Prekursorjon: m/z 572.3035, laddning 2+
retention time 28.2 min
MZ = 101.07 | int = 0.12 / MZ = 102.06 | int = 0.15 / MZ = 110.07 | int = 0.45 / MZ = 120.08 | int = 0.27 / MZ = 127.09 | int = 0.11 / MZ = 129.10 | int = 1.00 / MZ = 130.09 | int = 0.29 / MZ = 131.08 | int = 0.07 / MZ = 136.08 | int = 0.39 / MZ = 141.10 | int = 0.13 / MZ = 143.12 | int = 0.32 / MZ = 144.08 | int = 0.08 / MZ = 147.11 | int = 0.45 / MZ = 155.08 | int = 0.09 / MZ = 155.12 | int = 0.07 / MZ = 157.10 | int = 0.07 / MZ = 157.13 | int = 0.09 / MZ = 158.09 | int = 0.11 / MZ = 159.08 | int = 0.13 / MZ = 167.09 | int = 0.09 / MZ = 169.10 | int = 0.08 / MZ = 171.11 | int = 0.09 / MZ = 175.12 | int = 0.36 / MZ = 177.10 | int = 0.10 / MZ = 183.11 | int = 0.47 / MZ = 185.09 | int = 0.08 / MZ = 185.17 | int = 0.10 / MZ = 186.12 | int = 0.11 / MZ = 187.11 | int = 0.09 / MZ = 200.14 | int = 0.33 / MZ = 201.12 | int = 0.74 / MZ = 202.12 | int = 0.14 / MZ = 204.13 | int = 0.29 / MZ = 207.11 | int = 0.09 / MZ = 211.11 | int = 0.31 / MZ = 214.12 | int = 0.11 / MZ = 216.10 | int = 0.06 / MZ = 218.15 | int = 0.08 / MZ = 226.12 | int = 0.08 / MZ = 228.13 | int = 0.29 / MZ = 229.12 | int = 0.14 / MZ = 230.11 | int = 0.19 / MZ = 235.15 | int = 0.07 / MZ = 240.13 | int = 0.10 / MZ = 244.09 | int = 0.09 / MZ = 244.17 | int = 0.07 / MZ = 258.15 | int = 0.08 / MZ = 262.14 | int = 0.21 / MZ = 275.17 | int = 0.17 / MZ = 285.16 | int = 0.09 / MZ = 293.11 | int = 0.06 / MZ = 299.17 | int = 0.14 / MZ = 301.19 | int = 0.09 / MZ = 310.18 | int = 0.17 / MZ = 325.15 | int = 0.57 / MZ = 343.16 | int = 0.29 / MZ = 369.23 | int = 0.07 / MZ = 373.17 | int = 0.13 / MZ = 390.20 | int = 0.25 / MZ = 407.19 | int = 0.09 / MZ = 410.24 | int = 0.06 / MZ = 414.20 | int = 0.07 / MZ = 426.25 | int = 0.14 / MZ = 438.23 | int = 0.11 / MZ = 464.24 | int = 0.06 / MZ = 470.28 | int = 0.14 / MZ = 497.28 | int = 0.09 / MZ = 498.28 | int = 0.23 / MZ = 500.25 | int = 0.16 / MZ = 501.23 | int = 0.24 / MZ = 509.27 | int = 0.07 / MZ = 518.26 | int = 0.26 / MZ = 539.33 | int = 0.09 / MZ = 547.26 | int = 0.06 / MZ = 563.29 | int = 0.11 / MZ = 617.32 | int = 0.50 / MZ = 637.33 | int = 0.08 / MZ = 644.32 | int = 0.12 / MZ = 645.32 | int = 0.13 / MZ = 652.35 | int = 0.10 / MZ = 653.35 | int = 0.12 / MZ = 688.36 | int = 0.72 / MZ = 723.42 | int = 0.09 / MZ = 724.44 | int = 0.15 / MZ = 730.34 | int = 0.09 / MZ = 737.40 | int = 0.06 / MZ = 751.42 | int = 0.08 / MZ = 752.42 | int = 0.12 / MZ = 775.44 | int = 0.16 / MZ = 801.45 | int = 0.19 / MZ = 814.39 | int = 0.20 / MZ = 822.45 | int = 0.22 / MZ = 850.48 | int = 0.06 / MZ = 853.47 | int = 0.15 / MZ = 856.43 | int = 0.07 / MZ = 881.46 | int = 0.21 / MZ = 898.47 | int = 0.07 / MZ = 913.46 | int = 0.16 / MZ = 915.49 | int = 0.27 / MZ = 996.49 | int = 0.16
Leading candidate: EVNLAVQD[Carbamidomethyl]AK
Reliability: fair, 75%
Precursor neutral mass: 1142.592 Da
Fragment matches:
  101.07 immonium Q
  102.06 a1
  129.10 y1-H2O
  130.09 y1-NH3
  147.11 y1
  200.14 y2-H2O
  201.12 a2
  211.11 b2-H2O
  218.15 y2
  229.12 b2
  299.17 internal-NLA
  325.15 b3-H2O
  343.16 b3
  373.17 y3-NH3
  390.20 y3
  438.23 b4-H2O
  500.25 y4-H2O
  501.23 y4-NH3
  509.27 b5-H2O
  518.26 y4
  563.29 precursor-H2O++
  617.32 y5
  688.36 y6
  801.45 y7
  898.47 y8-NH3
  915.49 y8

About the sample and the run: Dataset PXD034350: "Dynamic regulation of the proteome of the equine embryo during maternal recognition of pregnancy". The specimen is from Equus caballus. The sample: material: embryo (conceptus). Enzyme used for proteolysis: trypsin. Instrument: Q Exactive HF; fragmentation: HCD.